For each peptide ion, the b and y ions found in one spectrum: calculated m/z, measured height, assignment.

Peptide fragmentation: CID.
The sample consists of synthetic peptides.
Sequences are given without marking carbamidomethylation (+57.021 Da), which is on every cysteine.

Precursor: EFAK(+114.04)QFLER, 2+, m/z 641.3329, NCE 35
277.12  8% "b2", 304.16  38% "y2", 348.16  7% "b3", 417.25  49% "y3", 467.76  42% "y6^2+", 489.76  2% "b7^2+",
503.28  95% "y7^2+", 554.28  8% "b8^2+", 564.31  63% "y4", 576.81  16% "y8^2+", 590.29  16% "b4", 692.37  100% "y5",
718.35  6% "b5", 865.42  7% "b6", 934.51  22% "y6", 978.50  14% "b7", 1005.55  27% "y7", 1107.55  19% "b8"

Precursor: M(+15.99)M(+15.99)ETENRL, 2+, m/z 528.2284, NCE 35
288.20  10% "y2", 295.08  42% "b2", 402.25  54% "y3", 424.12  22% "b3", 454.71  19% "y7^2+", 462.68  64% "b7^2+",
531.29  3% "y4", 632.34  100% "y5", 654.21  12% "b5", 761.38  94% "y6", 768.25  4% "b6", 908.41  7% "y7"

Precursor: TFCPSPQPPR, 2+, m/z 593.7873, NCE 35
249.12  3% "b2", 341.19  1% "y6^2+", 369.22  12% "y3", 409.15  14% "b3", 469.73  100% "y8^2+", 543.26  2% "y9^2+",
681.37  2% "y6", 778.42  74% "y7", 818.35  8% "b7", 938.45  8% "y8"

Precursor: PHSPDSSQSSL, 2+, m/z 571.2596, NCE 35
219.13  31% "y2", 235.12  37% "b2", 267.62  1% "b5^2+", 306.17  27% "y3", 322.15  11% "b3", 418.68  25% "b8^2+",
419.20  4% "b4", 434.22  13% "y4", 462.20  37% "b9^2+", 505.71  72% "b10^2+", 521.26  18% "y5", 522.73  4% "y10^2+",
534.23  37% "b5", 608.29  15% "y6", 621.26  25% "b6", 708.29  23% "b7", 723.32  3% "y7", 820.37  25% "y8",
836.35  100% "b8", 907.40  13% "y9", 923.39  59% "b9", 1010.42  17% "b10"

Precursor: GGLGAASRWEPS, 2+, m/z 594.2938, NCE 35
203.10  29% "y2", 332.15  2% "y3", 356.19  3% "b5", 427.23  3% "b6", 480.73  4% "y9^2+", 493.25  9% "b10^2+",
514.26  2% "b7", 518.22  2% "y4", 537.27  3% "y10^2+", 541.77  26% "b11^2+", 565.78  16% "y11^2+", 670.36  7% "b8",
674.33  3% "y5", 761.36  9% "y6", 832.39  8% "y7", 856.44  11% "b9", 903.43  2% "y8", 960.45  5% "y9",
985.48  100% "b10"

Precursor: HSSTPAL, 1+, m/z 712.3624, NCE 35
225.10  25% "b2", 300.19  55% "y3", 312.13  6% "b3", 401.24  16% "y4", 413.18  100% "b4", 488.27  8% "y5",
510.23  5% "b5", 575.30  4% "y6", 581.27  37% "b6"

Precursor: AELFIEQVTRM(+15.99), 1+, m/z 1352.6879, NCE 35
522.27  2% "y4", 650.33  20% "y5", 703.37  6% "b6", 831.42  6% "b7", 892.46  3% "y7", 930.49  26% "b8",
1031.54  5% "b9", 1152.61  72% "y9", 1187.64  100% "b10"

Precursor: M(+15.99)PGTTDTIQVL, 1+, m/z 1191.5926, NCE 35
472.31  14% "y4", 504.21  2% "b5", 573.36  3% "y5", 619.24  9% "b6", 688.39  3% "y6", 720.29  6% "b7",
789.44  4% "y7", 833.37  29% "b8", 890.48  2% "y8", 947.50  9% "y9", 961.43  29% "b9", 1044.56  4% "y10",
1060.50  100% "b10"

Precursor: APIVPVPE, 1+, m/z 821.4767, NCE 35
245.11  37% "y2", 282.18  3% "b3", 381.25  20% "b4", 441.23  62% "y4", 478.30  11% "b5", 540.30  9% "y5",
577.37  100% "b6", 674.42  2% "b7"